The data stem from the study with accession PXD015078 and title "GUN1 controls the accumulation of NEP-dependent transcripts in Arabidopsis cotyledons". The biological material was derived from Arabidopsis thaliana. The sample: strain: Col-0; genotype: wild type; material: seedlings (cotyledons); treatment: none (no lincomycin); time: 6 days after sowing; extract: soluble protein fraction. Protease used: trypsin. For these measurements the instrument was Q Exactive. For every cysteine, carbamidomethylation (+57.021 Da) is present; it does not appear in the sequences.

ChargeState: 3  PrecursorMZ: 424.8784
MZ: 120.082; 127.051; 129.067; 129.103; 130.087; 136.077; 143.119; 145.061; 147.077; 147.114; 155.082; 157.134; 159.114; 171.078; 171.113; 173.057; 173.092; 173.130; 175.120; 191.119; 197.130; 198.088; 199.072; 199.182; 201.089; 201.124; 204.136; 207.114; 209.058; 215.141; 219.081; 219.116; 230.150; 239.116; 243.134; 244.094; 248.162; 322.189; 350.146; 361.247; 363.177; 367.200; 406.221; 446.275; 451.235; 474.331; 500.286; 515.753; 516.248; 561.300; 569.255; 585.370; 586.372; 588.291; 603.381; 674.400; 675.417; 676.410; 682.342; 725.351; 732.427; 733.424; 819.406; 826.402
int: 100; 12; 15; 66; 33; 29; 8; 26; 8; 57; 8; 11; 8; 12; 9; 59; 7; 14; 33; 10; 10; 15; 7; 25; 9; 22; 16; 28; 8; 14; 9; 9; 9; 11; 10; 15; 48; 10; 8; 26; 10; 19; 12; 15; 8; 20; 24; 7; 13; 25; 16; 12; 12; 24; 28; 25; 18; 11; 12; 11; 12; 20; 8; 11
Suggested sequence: FADITHHEFR, probability 0.99
PTMs: none | Formula: C58H81N17O16 | Monoisotopic mass: 1271.6047 Da | Share of listed intensity explained: 19% | Bonds covered: 7 of 9 | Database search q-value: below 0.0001 | Neutral mass: 1271.613 Da | Residues whose order the peaks leave open: F1-A2, D3-I4
Matched peaks: imm F = 120.082 | y1 = 175.120 | a2 = 191.119 | b2 = 219.116 | y2 = 322.189 | y5++ = 363.177 | y3 = 451.235 | y4 = 588.291 | y5 = 725.351 | y6 = 826.402